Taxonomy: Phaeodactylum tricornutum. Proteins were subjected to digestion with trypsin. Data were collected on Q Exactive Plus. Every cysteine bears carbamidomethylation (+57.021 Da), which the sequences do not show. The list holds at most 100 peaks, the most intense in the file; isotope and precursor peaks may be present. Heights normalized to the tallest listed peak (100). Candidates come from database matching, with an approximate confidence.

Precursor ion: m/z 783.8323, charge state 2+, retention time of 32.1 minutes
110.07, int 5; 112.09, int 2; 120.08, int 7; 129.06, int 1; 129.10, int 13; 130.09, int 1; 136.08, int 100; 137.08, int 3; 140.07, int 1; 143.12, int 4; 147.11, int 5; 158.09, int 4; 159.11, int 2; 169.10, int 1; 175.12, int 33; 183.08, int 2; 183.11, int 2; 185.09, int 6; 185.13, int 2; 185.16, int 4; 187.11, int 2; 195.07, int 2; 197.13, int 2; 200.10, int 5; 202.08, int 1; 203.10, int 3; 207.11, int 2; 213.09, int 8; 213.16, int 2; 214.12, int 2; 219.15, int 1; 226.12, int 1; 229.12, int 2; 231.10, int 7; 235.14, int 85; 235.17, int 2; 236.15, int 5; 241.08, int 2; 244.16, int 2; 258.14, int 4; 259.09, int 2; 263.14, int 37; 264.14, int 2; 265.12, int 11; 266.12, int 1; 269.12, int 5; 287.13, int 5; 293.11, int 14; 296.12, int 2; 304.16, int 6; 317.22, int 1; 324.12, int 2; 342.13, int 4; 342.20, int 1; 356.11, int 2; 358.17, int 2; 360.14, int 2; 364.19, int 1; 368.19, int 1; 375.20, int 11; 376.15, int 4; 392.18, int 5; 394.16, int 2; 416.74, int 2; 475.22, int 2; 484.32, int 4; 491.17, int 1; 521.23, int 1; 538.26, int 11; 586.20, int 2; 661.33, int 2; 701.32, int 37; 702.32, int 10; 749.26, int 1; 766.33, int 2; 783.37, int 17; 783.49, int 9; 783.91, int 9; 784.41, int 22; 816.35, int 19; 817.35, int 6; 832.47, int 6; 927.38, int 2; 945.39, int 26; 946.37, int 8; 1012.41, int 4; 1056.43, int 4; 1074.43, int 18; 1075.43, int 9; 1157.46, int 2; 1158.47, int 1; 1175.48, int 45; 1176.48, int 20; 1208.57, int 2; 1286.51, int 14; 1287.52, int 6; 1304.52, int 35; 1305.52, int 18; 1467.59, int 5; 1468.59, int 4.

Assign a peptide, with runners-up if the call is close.
- VYETEEDYYAER (prob. 99%)

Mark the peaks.
175.12 y1; 304.16 y2; 375.20 y3; 538.26 y4; 701.32 y5; 816.35 y6; 945.39 y7; 1074.43 y8; 1175.48 y9; 1304.52 y10; 1467.59 y11; 263.14 b2; 392.18 b3; 158.09 y1-NH3; 287.13 y2-NH3; 358.17 y3-NH3; 521.23 y4-NH3; 927.38 y7-H2O; 1056.43 y8-H2O; 1157.46 y9-H2O; 1286.51 y10-H2O; 475.22 b4-H2O; 235.14 a2; 364.19 a3; 203.10 internal ET-CO; 213.09 internal ET-H2O; 231.10 internal ET; 241.08 internal EE-H2O; 259.09 internal EE; 265.12 internal YE-CO; 293.11 internal YE; 342.13 internal ETE-H2O; 360.14 internal ETE; 376.15 internal YET-H2O; 394.16 internal YET; 112.09 imm. R-NH3; 136.08 imm. Y; 137.08 imm. Y isotope; 236.15 a2 isotope; 264.14 b2 isotope; 266.12 internal YE-CO isotope; 702.32 y5 isotope; 817.35 y6 isotope; 1075.43 y8 isotope; 1158.47 y9-H2O isotope; 1176.48 y9 isotope; 1287.52 y10-H2O isotope; 1305.52 y10 isotope; 1468.59 y11 isotope

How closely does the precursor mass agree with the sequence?
The computed m/z is 783.8334; the error is therefore -1.4 ppm.